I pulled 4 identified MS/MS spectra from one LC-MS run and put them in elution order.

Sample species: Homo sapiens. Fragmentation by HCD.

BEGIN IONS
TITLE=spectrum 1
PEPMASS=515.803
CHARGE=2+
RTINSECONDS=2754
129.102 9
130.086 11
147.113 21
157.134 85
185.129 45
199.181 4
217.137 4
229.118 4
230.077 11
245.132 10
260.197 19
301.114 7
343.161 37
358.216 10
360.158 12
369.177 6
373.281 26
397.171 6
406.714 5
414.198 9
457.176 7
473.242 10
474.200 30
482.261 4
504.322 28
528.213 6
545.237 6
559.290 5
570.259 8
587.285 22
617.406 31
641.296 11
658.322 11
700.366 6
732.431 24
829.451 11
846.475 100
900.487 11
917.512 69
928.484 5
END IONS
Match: LANDLMLIK (secure)
Peak assignments: {"y1-H2O": 129.10, "y1-NH3": 130.09, "y1": 147.11, "a2": 157.13, "b2": 185.13, "internal-LM-CO": 217.14, "internal-DL": 229.12, "internal-ND": 230.08, "internal-LM": 245.13, "y2": 260.20, "internal-AND": 301.11, "internal-NDL": 343.16, "internal-LML": 358.22, "internal-DLM": 360.16, "y3": 373.28, "b4-NH3": 397.17, "b4": 414.20, "internal-DLML": 473.24, "internal-NDLM": 474.20, "y4": 504.32, "y5": 617.41, "b6-NH3": 641.30, "b6": 658.32, "y6": 732.43, "y7-NH3": 829.45, "y7": 846.48, "y8-NH3": 900.49, "y8": 917.51}

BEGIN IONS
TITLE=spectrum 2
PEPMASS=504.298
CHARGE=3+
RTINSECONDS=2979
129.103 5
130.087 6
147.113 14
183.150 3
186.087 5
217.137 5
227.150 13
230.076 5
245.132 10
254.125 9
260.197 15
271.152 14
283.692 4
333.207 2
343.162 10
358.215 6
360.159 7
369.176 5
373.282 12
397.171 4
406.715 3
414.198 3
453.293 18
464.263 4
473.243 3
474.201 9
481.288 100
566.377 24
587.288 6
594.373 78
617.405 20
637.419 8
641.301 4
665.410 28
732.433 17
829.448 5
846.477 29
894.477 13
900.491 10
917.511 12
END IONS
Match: NRPLLANDLMLIK (secure)
Peak assignments: {"y1-H2O": 129.10, "y1-NH3": 130.09, "y1": 147.11, "internal-AN": 186.09, "internal-LM-CO": 217.14, "internal-ND": 230.08, "internal-LM": 245.13, "b2-NH3": 254.13, "y2": 260.20, "b2": 271.15, "b6 2+": 333.21, "internal-NDL": 343.16, "internal-LML": 358.22, "internal-DLM": 360.16, "y3": 373.28, "internal-LAND": 414.20, "a4": 453.29, "b4-NH3": 464.26, "internal-DLML": 473.24, "internal-NDLM": 474.20, "b4": 481.29, "a5": 566.38, "b5": 594.37, "y5": 617.41, "a6": 637.42, "b6": 665.41, "y6": 732.43, "y7-NH3": 829.45, "y7": 846.48, "b8": 894.48, "y8-NH3": 900.49, "y8": 917.51}

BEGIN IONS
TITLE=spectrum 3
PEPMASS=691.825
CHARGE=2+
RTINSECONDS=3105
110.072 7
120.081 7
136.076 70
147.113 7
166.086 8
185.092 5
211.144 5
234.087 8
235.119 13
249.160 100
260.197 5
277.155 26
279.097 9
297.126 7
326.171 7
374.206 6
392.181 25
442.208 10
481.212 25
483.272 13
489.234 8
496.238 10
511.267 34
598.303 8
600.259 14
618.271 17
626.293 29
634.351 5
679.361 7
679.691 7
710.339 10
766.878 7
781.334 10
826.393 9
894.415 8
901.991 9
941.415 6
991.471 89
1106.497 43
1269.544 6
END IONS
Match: LYDPLYHPSMF (secure)
Peak assignments: {"imm(H)": 110.07, "imm(F)": 120.08, "imm(Y)": 136.08, "y1": 166.09, "internal-PS": 185.09, "internal-PL": 211.14, "internal-HP": 235.12, "a2": 249.16, "b2": 277.16, "internal-YD": 279.10, "y2": 297.13, "internal-DPL": 326.17, "internal-PLY": 374.21, "b3": 392.18, "y4": 481.21, "b4": 489.23, "y8 2+": 496.24, "internal-PLYH": 511.27, "y5-H2O": 600.26, "y5": 618.27, "y6": 781.33, "y7": 894.42, "y8": 991.47, "y9": 1106.50}

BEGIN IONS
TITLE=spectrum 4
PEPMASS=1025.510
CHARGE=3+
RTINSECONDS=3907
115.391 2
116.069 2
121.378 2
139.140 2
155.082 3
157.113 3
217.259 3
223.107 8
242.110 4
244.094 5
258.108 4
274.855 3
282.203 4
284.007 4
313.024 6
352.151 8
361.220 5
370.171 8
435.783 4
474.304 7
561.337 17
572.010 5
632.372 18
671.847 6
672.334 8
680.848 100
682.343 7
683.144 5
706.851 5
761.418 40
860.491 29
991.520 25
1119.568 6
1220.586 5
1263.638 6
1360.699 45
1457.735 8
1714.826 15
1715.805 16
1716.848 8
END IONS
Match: SYTIGLGLHSLEADQEPGSQMVEASLSVR (secure)
Peak assignments: {"internal-PG": 155.08, "a2": 223.11, "internal-DQ": 244.09, "internal-QE": 258.11, "b3": 352.15, "y3": 361.22, "internal-PGSQ": 370.17, "y4": 474.30, "y5": 561.34, "y6": 632.37, "b13 2+": 671.85, "y13-NH3 2+": 672.33, "y13 2+": 680.85, "y7": 761.42, "y8": 860.49, "y9": 991.52, "y10": 1119.57, "y23 2+": 1220.59, "y12": 1263.64, "y13": 1360.70, "b14": 1457.74, "b16": 1714.83, "y16-NH3": 1715.81}